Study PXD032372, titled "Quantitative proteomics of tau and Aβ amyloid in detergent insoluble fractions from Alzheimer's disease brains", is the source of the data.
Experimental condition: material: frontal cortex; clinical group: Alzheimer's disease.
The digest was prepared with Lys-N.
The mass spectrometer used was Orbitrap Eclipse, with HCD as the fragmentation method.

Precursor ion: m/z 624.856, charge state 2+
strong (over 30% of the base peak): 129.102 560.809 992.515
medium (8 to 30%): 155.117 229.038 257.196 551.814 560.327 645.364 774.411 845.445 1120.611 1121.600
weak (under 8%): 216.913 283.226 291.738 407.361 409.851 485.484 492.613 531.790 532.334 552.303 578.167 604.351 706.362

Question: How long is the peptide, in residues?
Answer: Residues: 10.

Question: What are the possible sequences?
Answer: KKFAEQTLRQ (0.99)

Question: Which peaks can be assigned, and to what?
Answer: b2 257.196, b9^2 551.814, y9-17^2 552.303, y9^2 560.809, b5 604.351, y5 645.364, y6 774.411, y7 845.445, y8 992.515, y9 1120.611